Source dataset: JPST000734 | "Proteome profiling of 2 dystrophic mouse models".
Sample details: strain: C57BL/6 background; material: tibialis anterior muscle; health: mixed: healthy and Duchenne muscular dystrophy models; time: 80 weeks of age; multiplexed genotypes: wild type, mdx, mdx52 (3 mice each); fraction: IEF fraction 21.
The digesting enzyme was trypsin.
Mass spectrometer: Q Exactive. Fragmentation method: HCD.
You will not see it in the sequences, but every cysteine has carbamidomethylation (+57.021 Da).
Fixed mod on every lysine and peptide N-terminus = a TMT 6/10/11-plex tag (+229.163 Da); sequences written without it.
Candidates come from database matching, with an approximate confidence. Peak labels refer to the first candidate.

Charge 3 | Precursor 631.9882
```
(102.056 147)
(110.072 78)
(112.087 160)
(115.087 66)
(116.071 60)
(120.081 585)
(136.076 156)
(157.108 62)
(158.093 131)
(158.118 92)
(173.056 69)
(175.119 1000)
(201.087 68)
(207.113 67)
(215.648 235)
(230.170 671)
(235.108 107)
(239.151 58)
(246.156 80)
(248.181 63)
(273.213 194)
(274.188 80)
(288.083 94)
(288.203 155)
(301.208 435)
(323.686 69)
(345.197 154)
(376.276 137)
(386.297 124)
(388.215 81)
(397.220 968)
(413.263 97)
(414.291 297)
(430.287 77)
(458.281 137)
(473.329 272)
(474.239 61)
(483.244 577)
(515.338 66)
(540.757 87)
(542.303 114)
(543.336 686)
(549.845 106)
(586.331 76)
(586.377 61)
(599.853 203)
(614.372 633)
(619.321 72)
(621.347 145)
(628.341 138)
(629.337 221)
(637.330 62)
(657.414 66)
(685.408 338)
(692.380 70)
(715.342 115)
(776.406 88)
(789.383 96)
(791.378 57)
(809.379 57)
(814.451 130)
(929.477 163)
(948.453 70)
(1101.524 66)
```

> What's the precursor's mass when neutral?
Subtract 1.00728 from the m/z and multiply the result by 3: 1892.943 Da.

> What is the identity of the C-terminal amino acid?
R (arginine).

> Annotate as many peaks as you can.
175.12 -> y(1); 430.29 -> y(3); 215.65 -> y(3)++; 323.69 -> y(5)++; 397.22 -> y(6)++; 483.24 -> y(8)++; 540.76 -> y(9)++; 301.21 -> b(1); 414.29 -> b(2); 543.34 -> b(3); 614.37 -> b(4); 685.41 -> b(5); 814.45 -> b(6); 929.48 -> b(7); 1101.52 -> b(9); 157.11 -> y(1)-H2O; 158.09 -> y(1)-NH3; 413.26 -> y(3)-NH3; 542.30 -> y(4)-NH3; 629.34 -> y(5)-NH3; 776.41 -> y(6)-NH3; 388.22 -> y(6)-H2O++; 948.45 -> y(8)-NH3; 474.24 -> y(8)-H2O++; 273.21 -> a(1); 386.30 -> a(2); 515.34 -> a(3); 586.38 -> a(4); 657.41 -> a(5); 173.06 -> internal-N(deam)G; 201.09 -> internal-EA; 207.11 -> internal-FS-CO; 235.11 -> internal-FS; 288.08 -> internal-N(deam)GD; 102.06 -> imm. E; 112.09 -> imm. R-NH3; 120.08 -> imm. F; 230.17 -> intact tag

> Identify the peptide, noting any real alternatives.
AIEAAEN(deam)GDFSEVRR
Probability: 0.99

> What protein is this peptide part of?
Protein adenylyltransferase SelO, mitochondrial (Selenoo, Q9DBC0), residues 605 to 619.

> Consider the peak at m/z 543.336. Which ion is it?
The peak at m/z 543.336 is b(3): the first 3 residues (AIE), charge 1+.

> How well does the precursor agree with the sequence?
The error is -0.2 ppm relative to the theoretical m/z of 631.9883.

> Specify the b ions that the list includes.
b1, b2, b3, b4, b5, b6, b7 and b9.